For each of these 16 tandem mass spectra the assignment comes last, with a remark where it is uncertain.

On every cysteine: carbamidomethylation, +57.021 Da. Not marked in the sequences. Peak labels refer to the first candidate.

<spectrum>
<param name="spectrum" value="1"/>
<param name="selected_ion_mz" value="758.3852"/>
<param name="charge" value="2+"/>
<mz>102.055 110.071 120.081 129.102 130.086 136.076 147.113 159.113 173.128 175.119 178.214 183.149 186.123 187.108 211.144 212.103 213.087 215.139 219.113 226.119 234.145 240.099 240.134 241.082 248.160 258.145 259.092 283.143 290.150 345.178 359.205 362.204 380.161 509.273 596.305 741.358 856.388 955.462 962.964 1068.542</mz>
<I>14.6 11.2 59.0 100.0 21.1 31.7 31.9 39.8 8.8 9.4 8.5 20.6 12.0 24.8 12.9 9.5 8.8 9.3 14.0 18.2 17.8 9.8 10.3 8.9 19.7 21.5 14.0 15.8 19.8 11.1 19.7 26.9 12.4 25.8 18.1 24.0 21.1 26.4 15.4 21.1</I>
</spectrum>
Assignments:
129.102 y1-H2O
120.081 immonium F
147.113 y1
362.204 y3
509.273 y4
130.086 y1-NH3
596.305 b5-H2O
234.145 y2
102.055 a1
259.092 b2
345.178 y3-NH3
241.082 b2-H2O
Call: (ac)-SEIKNLLS(ph)FQSK (80%); alternatively (ac)-S(ph)EIKNLLSFQSK (10%)
The peaks do not settle the modification site.

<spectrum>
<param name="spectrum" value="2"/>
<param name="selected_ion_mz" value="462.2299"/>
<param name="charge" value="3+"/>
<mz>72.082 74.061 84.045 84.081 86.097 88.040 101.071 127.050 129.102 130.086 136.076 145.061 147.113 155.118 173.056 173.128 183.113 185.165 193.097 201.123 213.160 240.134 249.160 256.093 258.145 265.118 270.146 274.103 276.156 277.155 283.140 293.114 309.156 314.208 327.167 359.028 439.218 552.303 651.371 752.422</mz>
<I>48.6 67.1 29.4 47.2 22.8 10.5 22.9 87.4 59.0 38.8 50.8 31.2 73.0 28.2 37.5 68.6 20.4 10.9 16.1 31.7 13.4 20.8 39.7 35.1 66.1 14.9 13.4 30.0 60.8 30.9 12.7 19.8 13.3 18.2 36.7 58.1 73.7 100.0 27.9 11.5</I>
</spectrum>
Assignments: nothing assigned
Call: no reliable match

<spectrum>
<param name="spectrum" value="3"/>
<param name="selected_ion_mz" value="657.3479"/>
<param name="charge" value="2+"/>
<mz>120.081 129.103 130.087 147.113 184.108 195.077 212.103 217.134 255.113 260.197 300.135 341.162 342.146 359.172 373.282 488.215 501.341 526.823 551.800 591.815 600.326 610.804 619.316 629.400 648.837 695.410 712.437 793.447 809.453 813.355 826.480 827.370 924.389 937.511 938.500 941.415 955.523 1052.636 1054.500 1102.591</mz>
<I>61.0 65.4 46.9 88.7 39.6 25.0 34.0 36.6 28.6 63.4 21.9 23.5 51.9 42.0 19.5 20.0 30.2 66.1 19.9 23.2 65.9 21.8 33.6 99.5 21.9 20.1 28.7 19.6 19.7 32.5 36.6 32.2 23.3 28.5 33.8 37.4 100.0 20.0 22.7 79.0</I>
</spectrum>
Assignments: nothing assigned
Call: unidentified

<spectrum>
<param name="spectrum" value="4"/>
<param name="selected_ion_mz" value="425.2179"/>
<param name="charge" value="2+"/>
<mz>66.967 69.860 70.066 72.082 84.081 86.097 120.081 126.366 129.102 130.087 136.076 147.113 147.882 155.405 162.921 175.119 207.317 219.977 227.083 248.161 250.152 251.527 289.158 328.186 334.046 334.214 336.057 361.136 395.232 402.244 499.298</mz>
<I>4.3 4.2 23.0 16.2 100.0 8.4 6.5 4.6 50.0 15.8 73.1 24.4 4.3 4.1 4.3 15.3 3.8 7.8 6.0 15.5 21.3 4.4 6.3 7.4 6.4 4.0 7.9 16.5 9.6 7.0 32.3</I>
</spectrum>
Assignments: nothing assigned
Call: none found

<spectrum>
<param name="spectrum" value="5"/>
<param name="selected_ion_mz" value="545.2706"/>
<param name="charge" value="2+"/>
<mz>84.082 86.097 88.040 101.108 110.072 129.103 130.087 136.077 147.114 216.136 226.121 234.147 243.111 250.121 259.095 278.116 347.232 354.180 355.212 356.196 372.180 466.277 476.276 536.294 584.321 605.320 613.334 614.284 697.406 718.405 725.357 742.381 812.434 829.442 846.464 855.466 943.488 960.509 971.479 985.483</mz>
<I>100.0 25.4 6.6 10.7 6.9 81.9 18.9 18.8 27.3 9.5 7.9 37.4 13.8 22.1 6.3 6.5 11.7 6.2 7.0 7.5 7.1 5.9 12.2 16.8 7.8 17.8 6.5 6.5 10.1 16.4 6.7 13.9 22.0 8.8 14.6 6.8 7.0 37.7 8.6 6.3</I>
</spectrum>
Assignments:
84.082 immonium K-NH3
129.103 y1-H2O
234.147 y2
147.114 y1
86.097 immonium L/I
130.087 y1-NH3
136.077 immonium Y
347.232 y3
101.108 a1
216.136 y2-H2O
372.180 b3
354.180 b3-H2O
Call: KENKY(ph)ISK (98%)

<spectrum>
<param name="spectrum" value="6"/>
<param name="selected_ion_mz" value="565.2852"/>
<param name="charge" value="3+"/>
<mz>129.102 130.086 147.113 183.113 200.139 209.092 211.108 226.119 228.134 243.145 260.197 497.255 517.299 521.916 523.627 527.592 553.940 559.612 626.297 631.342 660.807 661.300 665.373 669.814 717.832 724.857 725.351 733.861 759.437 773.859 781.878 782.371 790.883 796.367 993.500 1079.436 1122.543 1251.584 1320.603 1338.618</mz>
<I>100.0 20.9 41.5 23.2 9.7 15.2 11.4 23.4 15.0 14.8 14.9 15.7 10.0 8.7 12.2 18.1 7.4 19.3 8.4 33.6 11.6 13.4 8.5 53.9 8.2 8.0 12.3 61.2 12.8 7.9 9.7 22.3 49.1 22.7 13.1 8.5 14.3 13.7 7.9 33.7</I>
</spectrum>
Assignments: nothing assigned
Call: unknown

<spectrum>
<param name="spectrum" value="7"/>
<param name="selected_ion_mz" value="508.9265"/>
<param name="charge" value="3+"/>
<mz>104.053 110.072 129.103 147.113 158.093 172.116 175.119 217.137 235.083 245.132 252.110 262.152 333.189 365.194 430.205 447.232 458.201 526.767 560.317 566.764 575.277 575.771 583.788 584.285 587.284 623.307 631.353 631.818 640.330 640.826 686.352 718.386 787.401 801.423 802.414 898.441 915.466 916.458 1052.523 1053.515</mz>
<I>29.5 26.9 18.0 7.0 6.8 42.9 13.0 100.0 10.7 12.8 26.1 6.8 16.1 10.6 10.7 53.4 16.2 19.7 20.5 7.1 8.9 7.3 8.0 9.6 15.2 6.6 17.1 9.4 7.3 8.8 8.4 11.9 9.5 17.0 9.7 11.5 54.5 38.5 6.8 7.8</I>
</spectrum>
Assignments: nothing assigned
Call: not identified

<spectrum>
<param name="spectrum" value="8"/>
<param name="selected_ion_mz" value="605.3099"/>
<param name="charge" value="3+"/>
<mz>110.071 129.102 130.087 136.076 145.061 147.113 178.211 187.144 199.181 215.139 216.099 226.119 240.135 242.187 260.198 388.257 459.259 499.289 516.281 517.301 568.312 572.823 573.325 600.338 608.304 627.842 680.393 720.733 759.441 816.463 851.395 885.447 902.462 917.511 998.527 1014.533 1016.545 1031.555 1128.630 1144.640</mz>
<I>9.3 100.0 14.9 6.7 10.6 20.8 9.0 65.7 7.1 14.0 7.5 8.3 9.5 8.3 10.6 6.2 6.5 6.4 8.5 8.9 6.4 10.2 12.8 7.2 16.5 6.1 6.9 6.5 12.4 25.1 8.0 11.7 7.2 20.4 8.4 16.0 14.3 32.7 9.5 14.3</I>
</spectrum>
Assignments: nothing assigned
Call: unassigned

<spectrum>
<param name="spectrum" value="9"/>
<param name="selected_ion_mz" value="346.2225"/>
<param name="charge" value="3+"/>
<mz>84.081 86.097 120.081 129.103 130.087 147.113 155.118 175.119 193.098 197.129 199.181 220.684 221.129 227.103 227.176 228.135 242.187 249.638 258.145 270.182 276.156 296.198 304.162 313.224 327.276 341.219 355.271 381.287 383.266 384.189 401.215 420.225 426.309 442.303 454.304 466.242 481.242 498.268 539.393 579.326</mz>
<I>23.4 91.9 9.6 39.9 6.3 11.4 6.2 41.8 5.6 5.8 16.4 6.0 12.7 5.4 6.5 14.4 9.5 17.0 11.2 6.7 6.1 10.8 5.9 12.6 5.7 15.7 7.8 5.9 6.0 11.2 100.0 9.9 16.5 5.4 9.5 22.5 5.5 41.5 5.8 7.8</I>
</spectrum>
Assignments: nothing assigned
Call: none found

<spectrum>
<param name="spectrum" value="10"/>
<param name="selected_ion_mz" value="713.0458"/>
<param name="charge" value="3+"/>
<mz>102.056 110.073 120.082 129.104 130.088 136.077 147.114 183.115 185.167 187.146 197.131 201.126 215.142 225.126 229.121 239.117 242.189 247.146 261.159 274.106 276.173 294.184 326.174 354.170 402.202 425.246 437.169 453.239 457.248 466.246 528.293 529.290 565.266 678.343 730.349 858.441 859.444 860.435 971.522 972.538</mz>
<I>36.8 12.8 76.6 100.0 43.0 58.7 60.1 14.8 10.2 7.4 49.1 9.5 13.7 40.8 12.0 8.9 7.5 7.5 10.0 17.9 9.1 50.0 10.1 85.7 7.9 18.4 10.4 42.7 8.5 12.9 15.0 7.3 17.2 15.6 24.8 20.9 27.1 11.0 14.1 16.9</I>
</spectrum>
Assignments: nothing assigned
Call: no reliable match

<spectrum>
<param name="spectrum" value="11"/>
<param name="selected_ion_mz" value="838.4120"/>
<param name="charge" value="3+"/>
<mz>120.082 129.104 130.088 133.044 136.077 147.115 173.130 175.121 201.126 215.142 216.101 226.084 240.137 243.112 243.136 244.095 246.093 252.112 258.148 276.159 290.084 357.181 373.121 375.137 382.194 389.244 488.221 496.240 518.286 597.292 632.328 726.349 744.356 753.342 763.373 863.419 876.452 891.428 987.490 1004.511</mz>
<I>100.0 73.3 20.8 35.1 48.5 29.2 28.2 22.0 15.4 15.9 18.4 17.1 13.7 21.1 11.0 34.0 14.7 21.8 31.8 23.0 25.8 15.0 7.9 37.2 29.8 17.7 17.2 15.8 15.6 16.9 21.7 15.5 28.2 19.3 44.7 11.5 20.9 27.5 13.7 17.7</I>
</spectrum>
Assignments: nothing assigned
Call: no reliable match

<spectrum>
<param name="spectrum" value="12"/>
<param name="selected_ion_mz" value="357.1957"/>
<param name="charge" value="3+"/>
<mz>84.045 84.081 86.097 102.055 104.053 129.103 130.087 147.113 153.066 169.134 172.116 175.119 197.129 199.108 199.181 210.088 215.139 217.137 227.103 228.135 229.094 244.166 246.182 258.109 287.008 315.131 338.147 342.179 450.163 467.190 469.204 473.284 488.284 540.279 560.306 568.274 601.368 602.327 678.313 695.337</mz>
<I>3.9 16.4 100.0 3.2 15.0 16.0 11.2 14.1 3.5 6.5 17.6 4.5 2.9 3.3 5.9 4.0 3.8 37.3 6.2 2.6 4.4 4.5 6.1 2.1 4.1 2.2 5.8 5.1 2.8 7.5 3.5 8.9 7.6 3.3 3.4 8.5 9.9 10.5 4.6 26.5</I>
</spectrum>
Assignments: nothing assigned
Call: unassigned

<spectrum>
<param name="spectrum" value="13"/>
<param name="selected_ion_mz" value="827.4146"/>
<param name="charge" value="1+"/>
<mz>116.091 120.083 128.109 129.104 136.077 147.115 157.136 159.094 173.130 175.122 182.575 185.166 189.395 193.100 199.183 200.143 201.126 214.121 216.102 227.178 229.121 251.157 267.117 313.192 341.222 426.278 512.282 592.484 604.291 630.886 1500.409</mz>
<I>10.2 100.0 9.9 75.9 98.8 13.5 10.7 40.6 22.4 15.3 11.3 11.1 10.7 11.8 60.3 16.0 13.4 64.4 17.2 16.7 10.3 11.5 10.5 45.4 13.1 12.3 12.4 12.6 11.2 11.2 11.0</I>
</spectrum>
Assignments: nothing assigned
Call: no peptide assigned

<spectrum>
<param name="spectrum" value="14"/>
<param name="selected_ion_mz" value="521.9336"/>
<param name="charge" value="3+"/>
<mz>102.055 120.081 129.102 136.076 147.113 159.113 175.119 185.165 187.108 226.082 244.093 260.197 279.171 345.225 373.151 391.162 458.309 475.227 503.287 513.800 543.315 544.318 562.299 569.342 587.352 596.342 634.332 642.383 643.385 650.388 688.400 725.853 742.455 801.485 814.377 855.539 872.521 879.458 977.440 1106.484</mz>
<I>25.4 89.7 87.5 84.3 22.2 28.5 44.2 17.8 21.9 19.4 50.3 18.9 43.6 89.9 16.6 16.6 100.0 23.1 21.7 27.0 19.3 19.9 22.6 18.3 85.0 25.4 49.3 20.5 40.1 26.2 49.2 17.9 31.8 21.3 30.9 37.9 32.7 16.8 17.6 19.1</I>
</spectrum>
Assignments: nothing assigned
Call: no reliable match

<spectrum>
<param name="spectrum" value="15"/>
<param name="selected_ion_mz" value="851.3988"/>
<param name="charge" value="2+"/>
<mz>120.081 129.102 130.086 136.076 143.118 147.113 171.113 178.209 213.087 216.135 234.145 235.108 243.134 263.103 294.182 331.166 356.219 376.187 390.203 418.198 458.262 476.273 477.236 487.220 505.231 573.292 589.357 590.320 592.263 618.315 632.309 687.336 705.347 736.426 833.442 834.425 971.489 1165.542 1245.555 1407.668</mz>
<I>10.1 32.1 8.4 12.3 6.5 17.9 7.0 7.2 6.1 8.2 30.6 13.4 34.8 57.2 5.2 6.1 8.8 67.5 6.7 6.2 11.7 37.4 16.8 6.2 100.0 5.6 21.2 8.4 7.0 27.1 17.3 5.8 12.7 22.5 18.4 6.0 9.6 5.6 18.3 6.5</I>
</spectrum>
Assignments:
505.231 int(DFLE)
376.187 int(DFL)
476.273 y4
129.102 y1-H2O
234.145 y2
736.426 y6
589.357 y5
833.442 y7-H2O
147.113 y1
458.262 y4-H2O
120.081 immonium F
356.219 int(LEL)
130.086 y1-NH3
216.135 y2-H2O
171.113 b1
390.203 int(FLE)
143.118 a1
834.425 y7-NH3
Call: (ac)-KES(ph)NAAKDFLELSK (98%)

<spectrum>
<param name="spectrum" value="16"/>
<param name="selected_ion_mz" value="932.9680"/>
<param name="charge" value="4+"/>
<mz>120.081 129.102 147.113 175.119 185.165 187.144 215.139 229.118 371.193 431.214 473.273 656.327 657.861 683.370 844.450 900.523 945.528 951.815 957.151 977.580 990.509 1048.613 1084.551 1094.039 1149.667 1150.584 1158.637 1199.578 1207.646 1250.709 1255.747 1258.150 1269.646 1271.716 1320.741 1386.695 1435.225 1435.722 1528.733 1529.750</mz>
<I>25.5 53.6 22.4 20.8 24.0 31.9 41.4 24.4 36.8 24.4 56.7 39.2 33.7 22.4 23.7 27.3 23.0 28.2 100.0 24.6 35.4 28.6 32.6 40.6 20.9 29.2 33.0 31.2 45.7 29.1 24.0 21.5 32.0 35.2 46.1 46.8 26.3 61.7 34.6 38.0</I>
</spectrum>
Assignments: nothing assigned
Call: no reliable match

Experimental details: Origin (species): Borreliella burgdorferi.